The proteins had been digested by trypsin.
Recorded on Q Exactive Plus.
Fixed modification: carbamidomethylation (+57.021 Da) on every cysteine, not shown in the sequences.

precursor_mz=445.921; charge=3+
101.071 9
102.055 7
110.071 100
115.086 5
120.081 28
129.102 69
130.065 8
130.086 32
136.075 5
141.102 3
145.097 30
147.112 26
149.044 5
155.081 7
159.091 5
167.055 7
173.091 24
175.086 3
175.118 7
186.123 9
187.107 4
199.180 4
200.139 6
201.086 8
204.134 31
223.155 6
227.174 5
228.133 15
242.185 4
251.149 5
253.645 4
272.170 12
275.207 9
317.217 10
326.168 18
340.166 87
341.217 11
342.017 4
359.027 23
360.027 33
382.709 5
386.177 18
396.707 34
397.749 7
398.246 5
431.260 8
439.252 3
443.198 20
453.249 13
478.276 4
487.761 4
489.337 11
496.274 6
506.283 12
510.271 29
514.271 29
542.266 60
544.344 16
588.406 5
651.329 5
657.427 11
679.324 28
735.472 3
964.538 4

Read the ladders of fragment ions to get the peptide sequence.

The uncharged mass of the precursor at m/z 445.921 (3+) is 1334.741 Da.

The y series is read from the C-terminus and starts from water plus a proton (19.018):
y1 147.112: +128.094 = K
y2 204.134: +57.022 = G
y3 317.217: +113.083 = L/I
y4 431.260: +114.043 = N
y5 544.344: +113.084 = L/I
y6 657.427: +113.083 = L/I
End of the y ladder to MH+: 678.32 = an unresolved gap

For the b series, read from the N-terminus and start from a proton (1.007):
b 386.177: +385.170 = an unresolved gap
b 443.198: +57.021 = G
b 542.266: +99.068 = V
b 679.324: +137.058 = H

From these steps alone: {385.170}GVHLLNLGK. Mass does not tell L from I, so L stands for either.

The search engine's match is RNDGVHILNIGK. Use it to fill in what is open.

Gap 385.170 -> RND (385.171)
Total: 1334.742 Da calculated, 1334.741 Da from the precursor.

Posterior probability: 0.99
Labelled peaks: 147.112 -> y1, 204.134 -> y2, 317.217 -> y3, 431.260 -> y4, 544.344 -> y5, 657.427 -> y6, 397.749 -> y7 2+, 386.177 -> b3, 443.198 -> b4, 542.266 -> b5, 679.324 -> b6, 340.166 -> b6 2+, 396.707 -> b7 2+, 453.249 -> b8 2+, 510.271 -> b9 2+, 129.102 -> y1-H2O, 130.086 -> y1-NH3, 186.123 -> y2-H2O, 187.107 -> y2-NH3, 514.271 -> a5, 651.329 -> a6, 199.180 -> internal-IL-CO, 200.139 -> internal-LN-CO, 223.155 -> internal-HI-CO, 227.174 -> internal-IL, 228.133 -> internal-LN, 251.149 -> internal-HI, 341.217 -> internal-ILN, 478.276 -> internal-HILN, 110.071 -> Imm-H
Apparently also in the isolation window: TAAENDFVTLKK, 3+, precursor 446.24. Ions: 173.091 -> b2, 275.207 -> y2, 489.337 -> y4, 588.406 -> y5, 735.472 -> y6, 964.538 -> y8